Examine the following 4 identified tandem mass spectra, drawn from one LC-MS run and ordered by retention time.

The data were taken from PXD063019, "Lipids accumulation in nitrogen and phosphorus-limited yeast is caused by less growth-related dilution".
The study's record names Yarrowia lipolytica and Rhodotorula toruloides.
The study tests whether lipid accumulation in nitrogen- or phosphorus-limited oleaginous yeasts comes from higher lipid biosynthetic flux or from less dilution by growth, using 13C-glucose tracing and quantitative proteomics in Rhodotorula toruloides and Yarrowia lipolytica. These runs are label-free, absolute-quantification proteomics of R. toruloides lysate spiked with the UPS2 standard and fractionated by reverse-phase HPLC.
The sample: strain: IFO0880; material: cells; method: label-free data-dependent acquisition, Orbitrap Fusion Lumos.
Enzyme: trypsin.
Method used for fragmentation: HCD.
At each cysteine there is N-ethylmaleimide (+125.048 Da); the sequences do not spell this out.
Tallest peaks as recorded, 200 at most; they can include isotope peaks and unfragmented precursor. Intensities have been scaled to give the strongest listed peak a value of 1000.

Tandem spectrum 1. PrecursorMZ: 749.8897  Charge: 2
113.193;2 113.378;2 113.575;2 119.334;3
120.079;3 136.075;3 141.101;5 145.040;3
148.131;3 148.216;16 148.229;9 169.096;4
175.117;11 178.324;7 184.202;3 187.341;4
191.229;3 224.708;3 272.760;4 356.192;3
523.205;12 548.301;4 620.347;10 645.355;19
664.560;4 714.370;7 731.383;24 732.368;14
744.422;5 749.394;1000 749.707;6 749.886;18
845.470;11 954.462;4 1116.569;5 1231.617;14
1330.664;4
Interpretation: APVDGDVTVPVSGGTK
Match probability: 99%
Theoretical neutral mass: 1497.7675 Da; Species: Rhodotorula toruloides; Precursor neutral mass: 1497.765 Da
Fragment annotation: y6 = 548.301, y7 = 645.355, y8 = 744.422, y9 = 845.470, y13 = 1231.617, y15++ = 714.370, b2 = 169.096, a2 = 141.101, precursor++ = 749.886

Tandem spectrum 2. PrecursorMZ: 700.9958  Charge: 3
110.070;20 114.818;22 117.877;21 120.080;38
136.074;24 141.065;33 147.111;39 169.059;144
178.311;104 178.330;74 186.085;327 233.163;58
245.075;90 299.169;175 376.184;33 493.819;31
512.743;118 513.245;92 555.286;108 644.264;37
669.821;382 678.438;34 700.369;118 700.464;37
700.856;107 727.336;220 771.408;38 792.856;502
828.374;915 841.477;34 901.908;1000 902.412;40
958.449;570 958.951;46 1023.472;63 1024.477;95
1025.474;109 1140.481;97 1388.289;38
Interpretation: GQLFAMDGGDEAVSYATGRR
Match probability: 90%
Theoretical neutral mass: 2099.9695 Da; Precursor neutral mass: 2099.966 Da
Fragment annotation: y10++ = 555.286, y13++ = 669.821, y14++ = 727.336, y15++ = 792.856, y16++ = 828.374, y17++ = 901.908, y18++ = 958.449, b2 = 186.085, b3 = 299.169, b2-NH3 = 169.059, internal DE = 245.075, immonium F = 120.080, immonium Y = 136.074, y17++ 13C = 902.412, y18++ 13C = 958.951

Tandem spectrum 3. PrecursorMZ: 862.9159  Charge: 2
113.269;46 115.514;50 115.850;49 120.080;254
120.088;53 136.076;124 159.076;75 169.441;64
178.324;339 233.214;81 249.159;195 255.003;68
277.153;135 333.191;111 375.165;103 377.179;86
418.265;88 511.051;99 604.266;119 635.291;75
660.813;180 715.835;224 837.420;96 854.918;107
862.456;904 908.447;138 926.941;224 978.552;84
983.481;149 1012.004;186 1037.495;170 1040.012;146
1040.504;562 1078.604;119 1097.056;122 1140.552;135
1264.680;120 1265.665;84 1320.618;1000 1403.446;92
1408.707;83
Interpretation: YIQPWEAEFLDSAR
Match probability: 90%
Theoretical neutral mass: 1723.8206 Da; Precursor neutral mass: 1723.817 Da
Fragment annotation: y3 = 333.191, y7 = 837.420, y8 = 908.447, y9 = 1037.495, y11 = 1320.618, y11++ = 660.813, b2 = 277.153, y12-H2O++ = 715.835, a2 = 249.159, internal SA = 159.076, immonium F = 120.080, immonium Y = 136.076

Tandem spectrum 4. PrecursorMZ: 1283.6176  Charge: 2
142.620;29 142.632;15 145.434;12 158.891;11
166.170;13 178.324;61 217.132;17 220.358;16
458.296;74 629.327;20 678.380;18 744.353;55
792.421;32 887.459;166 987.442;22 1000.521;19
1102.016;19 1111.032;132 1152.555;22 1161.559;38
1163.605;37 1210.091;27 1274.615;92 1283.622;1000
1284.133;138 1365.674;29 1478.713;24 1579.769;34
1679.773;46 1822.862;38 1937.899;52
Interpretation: FPTPSVDGADTLSDYIPQSAEISR
Match probability: 90%
Theoretical neutral mass: 2565.2235 Da; Precursor neutral mass: 2565.221 Da
Fragment annotation: y8 = 887.459, y10 = 1163.605, y12 = 1365.674, y14 = 1579.769, y17 = 1822.862, y18 = 1937.899, y21++ = 1111.032, y22++ = 1161.559, y23++ = 1210.091, b6 = 629.327, b7 = 744.353, b10 = 987.442, b16 = 1679.773, y21-H2O++ = 1102.016, y22-H2O++ = 1152.555, a2 = 217.132, precursor-H2O++ = 1274.615, precursor++ = 1283.622, precursor++ 13C = 1284.133